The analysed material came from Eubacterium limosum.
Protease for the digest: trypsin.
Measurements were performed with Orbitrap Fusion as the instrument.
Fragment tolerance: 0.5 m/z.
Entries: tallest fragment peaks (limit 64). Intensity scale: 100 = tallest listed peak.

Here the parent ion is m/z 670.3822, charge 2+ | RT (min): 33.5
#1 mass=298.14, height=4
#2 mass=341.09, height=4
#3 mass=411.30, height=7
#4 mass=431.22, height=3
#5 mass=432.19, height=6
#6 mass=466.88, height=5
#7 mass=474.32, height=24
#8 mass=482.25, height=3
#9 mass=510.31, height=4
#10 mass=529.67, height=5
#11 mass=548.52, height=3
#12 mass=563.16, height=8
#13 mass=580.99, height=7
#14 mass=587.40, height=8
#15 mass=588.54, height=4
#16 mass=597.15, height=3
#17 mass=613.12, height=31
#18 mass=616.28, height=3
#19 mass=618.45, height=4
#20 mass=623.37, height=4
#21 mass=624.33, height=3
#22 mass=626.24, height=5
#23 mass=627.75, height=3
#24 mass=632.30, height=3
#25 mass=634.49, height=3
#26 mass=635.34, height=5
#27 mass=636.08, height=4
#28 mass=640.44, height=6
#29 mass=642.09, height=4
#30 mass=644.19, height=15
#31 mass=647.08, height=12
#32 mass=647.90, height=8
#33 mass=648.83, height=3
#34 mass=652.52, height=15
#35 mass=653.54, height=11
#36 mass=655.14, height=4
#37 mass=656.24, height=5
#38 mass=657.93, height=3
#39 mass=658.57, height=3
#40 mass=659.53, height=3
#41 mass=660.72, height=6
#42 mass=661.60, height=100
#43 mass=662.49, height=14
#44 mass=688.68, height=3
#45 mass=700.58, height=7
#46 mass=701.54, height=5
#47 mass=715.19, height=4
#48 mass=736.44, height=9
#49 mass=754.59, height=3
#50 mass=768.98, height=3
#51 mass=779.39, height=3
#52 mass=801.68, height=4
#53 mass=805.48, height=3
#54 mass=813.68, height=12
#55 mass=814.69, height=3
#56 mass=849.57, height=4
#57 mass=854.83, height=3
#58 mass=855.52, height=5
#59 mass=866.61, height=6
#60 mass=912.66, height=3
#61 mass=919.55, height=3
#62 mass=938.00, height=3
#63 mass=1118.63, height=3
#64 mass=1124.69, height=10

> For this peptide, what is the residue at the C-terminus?
R, that is, arginine.

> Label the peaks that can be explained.
- 474.32: y_4
- 587.40: y_5
- 700.58: y_6
- 813.68: y_7
- 912.66: y_8
- 1124.69: y_10
- 563.16: y_10++
- 640.44: b_6
- 866.61: b_8
- 411.30: b_4-NH3
- 510.31: b_5-NH3
- 623.37: b_6-NH3
- 736.44: b_7-NH3
- 849.57: b_8-NH3
- 661.60: prec-H2O++
- 588.54: y_5 M+1
- 814.69: y_7 M+1

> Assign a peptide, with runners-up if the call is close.
QSPDVILLGELR
Estimated confidence: 99%

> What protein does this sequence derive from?
Type IV pili twitching motility protein PilT (B2M23_01635, A0AAC9QRI5), residues 198 to 209; the same sequence is also encoded elsewhere (other genes: 2).

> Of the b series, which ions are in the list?
b6 and b8.

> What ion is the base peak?
It is prec-H2O++ at m/z 661.60: the whole peptide after loss of water.

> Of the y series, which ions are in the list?
y4, y5, y6, y7, y8 and y10.